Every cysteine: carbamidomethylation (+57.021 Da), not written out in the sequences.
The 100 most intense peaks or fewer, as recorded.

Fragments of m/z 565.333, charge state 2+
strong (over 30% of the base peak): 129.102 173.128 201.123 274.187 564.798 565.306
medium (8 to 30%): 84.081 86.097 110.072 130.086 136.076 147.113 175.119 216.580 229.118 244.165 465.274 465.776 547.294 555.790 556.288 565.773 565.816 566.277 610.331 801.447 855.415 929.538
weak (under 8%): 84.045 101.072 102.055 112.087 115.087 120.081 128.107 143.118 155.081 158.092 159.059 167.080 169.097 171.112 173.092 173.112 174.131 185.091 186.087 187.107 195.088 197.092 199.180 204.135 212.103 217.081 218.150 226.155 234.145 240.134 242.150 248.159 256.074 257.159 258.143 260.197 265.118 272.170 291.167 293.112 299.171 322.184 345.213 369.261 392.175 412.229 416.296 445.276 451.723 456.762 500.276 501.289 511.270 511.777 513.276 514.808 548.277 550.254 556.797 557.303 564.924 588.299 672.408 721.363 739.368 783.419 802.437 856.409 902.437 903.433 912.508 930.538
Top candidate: TVKENLGQLK
Conf.: 0.99
Modified residues: none; Theoretical neutral mass: 1128.6503 Da; Bond coverage: 7 of 9; Precursor neutral mass: 1128.651 Da; Order not fixed by the main ion series: N5-L6, G7-Q8
Fragment assignments: [(147.113, "y1"), (260.197, "y2"), (445.276, "y4"), (672.408, "y6"), (801.447, "y7"), (929.538, "y8"), (465.274, "y8²⁺"), (514.808, "y9²⁺"), (201.123, "b2"), (129.102, "y1-H2O"), (130.086, "y1-NH3"), (912.508, "y8-NH3"), (456.762, "y8-NH3²⁺"), (173.128, "a2"), (299.171, "int(LGQ)"), (84.045, "imm(E-H2O)"), (84.081, "imm(K-NH3)"), (86.097, "imm(L/I)"), (101.072, "imm(Q)"), (102.055, "imm(E)"), (174.131, "a2+i"), (465.776, "y8²⁺+i"), (930.538, "y8+i")]
Another precursor seems to contribute: DLYEPTHGAK (2+, m/z 565.78): y2 218.150, b2 229.118, y4 412.229, y5 513.276, y6 610.331, y7 739.368, y8 902.437

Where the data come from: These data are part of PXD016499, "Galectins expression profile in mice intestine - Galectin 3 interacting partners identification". The sample is from Mus musculus. Experimental condition: strain: C57BL/6; material: jejunum enterocytes. The proteins were cleaved with trypsin. Note that fragmentation was by HCD.